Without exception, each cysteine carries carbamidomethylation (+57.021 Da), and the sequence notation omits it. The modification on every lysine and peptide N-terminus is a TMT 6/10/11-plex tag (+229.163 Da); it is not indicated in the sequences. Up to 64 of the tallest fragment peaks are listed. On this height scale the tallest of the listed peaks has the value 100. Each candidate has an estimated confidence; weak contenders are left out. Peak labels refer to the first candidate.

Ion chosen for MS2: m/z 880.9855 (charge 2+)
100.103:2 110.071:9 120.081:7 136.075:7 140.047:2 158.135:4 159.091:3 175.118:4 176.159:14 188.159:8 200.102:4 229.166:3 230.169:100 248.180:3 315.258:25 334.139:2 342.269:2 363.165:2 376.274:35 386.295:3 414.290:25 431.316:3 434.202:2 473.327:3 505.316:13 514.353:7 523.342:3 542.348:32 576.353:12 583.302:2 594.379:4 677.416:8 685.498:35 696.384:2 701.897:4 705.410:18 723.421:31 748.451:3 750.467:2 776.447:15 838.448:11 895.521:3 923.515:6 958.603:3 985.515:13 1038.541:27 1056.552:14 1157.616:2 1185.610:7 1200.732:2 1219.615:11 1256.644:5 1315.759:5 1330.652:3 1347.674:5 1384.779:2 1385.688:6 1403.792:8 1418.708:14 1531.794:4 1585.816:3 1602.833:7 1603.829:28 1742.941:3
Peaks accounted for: 120.081 = imm F | 136.075 = imm Y | 200.102 = int. AQ | 230.169 = intact tag | 315.258 = a1 | 334.139 = int. AFD | 363.165 = int. AQY | 376.274 = y1 | 386.295 = a2 | 414.290 = b2 | 434.202 = int. AQYA | 505.316 = y2 | 514.353 = a3 | 542.348 = b3 | 576.353 = y3 | 677.416 = a4 | 705.410 = b4 | 723.421 = y4 | 748.451 = a5 | 776.447 = b5 | 838.448 = y5 | 895.521 = a6 | 923.515 = b6 | 985.515 = y6 | 1038.541 = b7 | 1056.552 = y7 | 1157.616 = a8 | 1185.610 = b8 | 1219.615 = y8 | 1256.644 = b9 | 1330.652 = y9-NH3 | 1347.674 = y9 | 1385.688 = b10 | 1418.708 = y10
Candidate: IAQYAFDFAEK
Confidence: 0.99
Formula: C78[13C]8H127N15[15N]2O22
Share of listed intensity explained: 73%
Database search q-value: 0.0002
Source protein: Isocitrate dehydrogenase [NAD] subunit, mitochondrial (NEMVEDRAFT_v1g245762, A7SJV9)
Position in protein: 202-212

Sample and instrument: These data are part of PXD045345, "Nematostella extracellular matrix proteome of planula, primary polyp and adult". organism=Nematostella vectensis. Recorded for this sample: material: decellularized mesoglea (extracellular matrix). The peptides come from proteins digested with trypsin. Spectrometer: Q Exactive.